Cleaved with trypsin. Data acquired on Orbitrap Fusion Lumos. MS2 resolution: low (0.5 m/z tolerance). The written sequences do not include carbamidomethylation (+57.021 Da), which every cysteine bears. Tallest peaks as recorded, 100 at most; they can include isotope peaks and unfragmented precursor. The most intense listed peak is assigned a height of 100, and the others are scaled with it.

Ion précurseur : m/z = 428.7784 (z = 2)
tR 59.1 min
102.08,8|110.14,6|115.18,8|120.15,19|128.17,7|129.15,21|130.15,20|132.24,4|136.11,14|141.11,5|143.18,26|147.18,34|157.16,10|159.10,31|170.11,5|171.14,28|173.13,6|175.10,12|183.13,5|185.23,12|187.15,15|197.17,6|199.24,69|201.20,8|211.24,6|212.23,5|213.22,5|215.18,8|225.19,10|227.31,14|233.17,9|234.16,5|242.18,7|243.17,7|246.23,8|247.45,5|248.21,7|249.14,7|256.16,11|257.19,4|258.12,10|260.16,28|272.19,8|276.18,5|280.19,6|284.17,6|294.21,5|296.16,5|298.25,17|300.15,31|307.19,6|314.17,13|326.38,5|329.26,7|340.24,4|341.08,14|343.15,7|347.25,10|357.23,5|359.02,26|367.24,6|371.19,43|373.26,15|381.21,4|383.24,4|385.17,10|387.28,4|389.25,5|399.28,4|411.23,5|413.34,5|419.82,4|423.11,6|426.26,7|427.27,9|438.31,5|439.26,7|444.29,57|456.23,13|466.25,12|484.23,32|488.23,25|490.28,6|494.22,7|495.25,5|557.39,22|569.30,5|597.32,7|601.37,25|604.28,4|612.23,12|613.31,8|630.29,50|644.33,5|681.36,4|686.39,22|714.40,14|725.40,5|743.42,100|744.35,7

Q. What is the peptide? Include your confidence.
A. LGELAIIK (confident)

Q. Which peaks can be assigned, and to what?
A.
129.15,y1-H2O
143.18,a2
147.18,y1
171.14,b2
242.18,y2-H2O
243.17,y2-NH3
260.16,y2
272.19,a3
300.15,b3
373.26,y3
444.29,y4
456.23,a5
466.25,b5-H2O
484.23,b5
557.39,y5
597.32,b6
686.39,y6
725.40,y7-H2O
743.42,y7
744.35,y7 iso1